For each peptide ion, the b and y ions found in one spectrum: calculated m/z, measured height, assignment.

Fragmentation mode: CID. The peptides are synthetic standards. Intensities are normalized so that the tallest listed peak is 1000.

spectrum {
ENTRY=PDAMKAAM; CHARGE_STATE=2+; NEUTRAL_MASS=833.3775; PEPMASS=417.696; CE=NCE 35
  peak_mz         I assignment
-----------------------------
  622.305      1000      y(6)
  737.332       560      y(7)
  213.087       510      b(2)
  551.268       430      y(5)
  343.171       340   b(7) 2+
  685.334       320      b(7)
  150.058       300      y(1)
  284.124       220      b(3)
  543.260       220      b(5)
  614.297       110      b(6)
  221.095       100      y(2)
  307.652        50   b(6) 2+
  292.133        40      y(3)
  369.170        30   y(7) 2+
  311.656        20   y(6) 2+
  272.133        10   b(5) 2+
}

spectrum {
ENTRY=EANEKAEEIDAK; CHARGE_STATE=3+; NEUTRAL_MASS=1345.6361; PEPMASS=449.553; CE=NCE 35
  peak_mz         I assignment
-----------------------------
  575.304      1000      y(5)
  218.150       510      y(2)
  573.786       431  y(10) 2+
  516.764       333   y(9) 2+
  333.177       314      y(3)
  704.346       294      y(6)
  600.773       235  b(11) 2+
  507.741       196   b(9) 2+
  565.254       196  b(10) 2+
  352.677       157   y(6) 2+
  388.195       157   y(7) 2+
  452.243       157   y(8) 2+
  288.155       118   y(5) 2+
  223.634        78   y(4) 2+
  201.087        59      b(2)
  609.304        59  y(11) 2+
  775.383        59      y(7)
  147.113        39      y(1)
  572.267        39      b(5)
  286.637        20   b(5) 2+
}

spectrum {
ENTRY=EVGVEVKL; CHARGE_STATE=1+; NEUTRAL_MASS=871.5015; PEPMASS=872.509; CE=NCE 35
  peak_mz         I assignment
-----------------------------
  741.414      1000      b(7)
  613.319       837      b(6)
  514.251       510      b(5)
  644.398       337      y(6)
  743.466       265      y(7)
  385.208       224      b(4)
  359.265       214      y(3)
  488.308       163      y(4)
  286.140       133      b(3)
  260.197        82      y(2)
  587.376        31      y(5)
}

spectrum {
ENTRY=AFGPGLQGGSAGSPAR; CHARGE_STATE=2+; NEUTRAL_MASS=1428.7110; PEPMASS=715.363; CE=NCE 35
  peak_mz         I assignment
-----------------------------
  606.310      1000  y(14) 2+
  577.799       550  y(13) 2+
  759.374       370      y(9)
  887.433       310     y(10)
  543.293       130      b(6)
  671.351       110      b(7)
  343.209       100      y(3)
  487.262        90      y(5)
  702.353        70      y(8)
  430.208        60      b(5)
  558.299        60      y(6)
  679.844        50  y(15) 2+
 1000.485        50     b(12)
  645.331        40      y(7)
 1087.517        40     b(13)
  943.463        30     b(11)
 1154.591        30     y(13)
 1211.613        30     y(14)
  872.426        20     b(10)
 1057.538        20     y(12)
  785.394        10      b(9)
 1255.607        10     b(15)
}

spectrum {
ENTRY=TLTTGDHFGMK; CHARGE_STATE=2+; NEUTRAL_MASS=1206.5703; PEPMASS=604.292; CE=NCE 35
  peak_mz         I assignment
-----------------------------
  497.227      1000   y(9) 2+
  993.446       680      y(9)
  892.398       330      y(8)
  791.350       280      y(7)
  215.139       100      b(2)
  482.243        90      y(4)
  619.302        90      y(5)
 1061.472        70     b(10)
  446.703        60   y(8) 2+
  553.769        60  y(10) 2+
  734.329        60      y(6)
  726.342        50      b(7)
  873.410        50      b(8)
  316.187        40      b(3)
  335.175        40      y(3)
  396.179        30   y(7) 2+
  589.283        20      b(6)
  930.432        20      b(9)
  278.153        10      y(2)
  417.234        10      b(4)
}

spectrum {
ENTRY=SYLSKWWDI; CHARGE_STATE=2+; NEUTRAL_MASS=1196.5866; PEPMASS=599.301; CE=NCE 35
  peak_mz         I assignment
-----------------------------
  533.753      1000   b(8) 2+
  947.499       910      y(7)
  834.414       630      y(6)
  951.472       440      b(7)
 1066.499       440      b(8)
  251.103       410      b(2)
  555.785       310   y(8) 2+
  364.187       230      b(3)
  747.382       220      y(5)
  433.208       200      y(3)
  476.240       200   b(7) 2+
  247.129       180      y(2)
  579.314       170      b(5)
  619.287       170      y(4)
  474.253       160   y(7) 2+
  765.393       150      b(6)
  451.219       130      b(4)
  383.200        30   b(6) 2+
  374.195        20   y(5) 2+
  417.711        10   y(6) 2+
}

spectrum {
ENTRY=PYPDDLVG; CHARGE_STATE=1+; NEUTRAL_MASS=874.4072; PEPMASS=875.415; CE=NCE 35
  peak_mz         I assignment
-----------------------------
  800.383      1000      b(7)
  615.298       980      y(6)
  701.314       480      b(6)
  588.230       350      b(5)
  473.203       220      b(4)
  778.362        60      y(7)
  261.123        20      b(2)
}

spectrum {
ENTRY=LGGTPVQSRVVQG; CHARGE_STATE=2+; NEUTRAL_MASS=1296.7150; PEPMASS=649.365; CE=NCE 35
  peak_mz         I assignment
-----------------------------
  969.548      1000      y(9)
  611.849       718  b(12) 2+
 1094.632       641     b(11)
  485.277       385   y(9) 2+
  773.426       205      y(7)
  995.563       205     b(10)
  329.182       128      b(4)
  547.819       128  b(11) 2+
  525.303       103      b(6)
  535.801       103  y(10) 2+
  558.336       103      y(5)
  592.823       103  y(12) 2+
  204.098        77      y(2)
  498.285        77  b(10) 2+
  564.312        77  y(11) 2+
  872.495        77      y(8)
  896.495        77      b(9)
  228.134        51      b(3)
  303.166        51      y(3)
}

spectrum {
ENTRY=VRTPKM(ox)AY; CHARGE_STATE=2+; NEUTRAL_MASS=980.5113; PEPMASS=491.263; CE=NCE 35
  peak_mz         I assignment
-----------------------------
  400.726      1000   b(7) 2+
  582.372       850      b(5)
  400.154       190      y(3)
  729.408       190      b(6)
  365.207       160   b(6) 2+
  253.118       140      y(2)
  357.224       130      b(3)
  256.177       110      b(2)
  726.349       100      y(6)
  625.301        90      y(5)
  182.081        80      y(1)
  441.729        70   y(7) 2+
  291.690        30   b(5) 2+
  528.249        30      y(4)
  313.154        20   y(5) 2+
  800.445        10      b(7)
}

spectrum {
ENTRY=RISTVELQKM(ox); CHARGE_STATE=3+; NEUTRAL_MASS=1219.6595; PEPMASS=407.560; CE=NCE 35
  peak_mz         I assignment
-----------------------------
  557.341      1000      b(5)
  528.314       900   b(9) 2+
  422.207       800      y(3)
  535.291       800      y(4)
  664.333       770      y(5)
  343.695       750   b(6) 2+
  332.670       680   y(5) 2+
  458.272       650      b(4)
  166.053       610      y(1)
  400.237       560   b(7) 2+
  279.174       510   b(5) 2+
  686.383       510      b(6)
  270.192       450      b(2)
  268.149       440   y(4) 2+
  294.148       270      y(2)
  382.205       180   y(6) 2+
  464.267        90   b(8) 2+
  211.607        50   y(3) 2+
  357.224        50      b(3)
  135.600        30   b(2) 2+
  927.526        30      b(8)
  476.244        20   y(8) 2+
  799.467        20      b(7)
  147.578        10   y(2) 2+
  229.640        10   b(4) 2+
  432.728        10   y(7) 2+
  532.786        10   y(9) 2+
}

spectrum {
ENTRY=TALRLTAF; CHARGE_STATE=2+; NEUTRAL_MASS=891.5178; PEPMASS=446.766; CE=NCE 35
  peak_mz         I assignment
-----------------------------
  727.446      1000      b(7)
  656.409       680      b(6)
  720.440       680      y(6)
  166.086       530      y(1)
  237.123       460      y(2)
  173.092       270      b(2)
  364.227       170   b(7) 2+
  607.356       150      y(5)
  555.361       120      b(5)
  338.171        80      y(3)
  286.176        50      b(3)
  442.277        50      b(4)
  360.724        30   y(6) 2+
  328.708        20   b(6) 2+
  396.242        20   y(7) 2+
  791.477        20      y(7)
}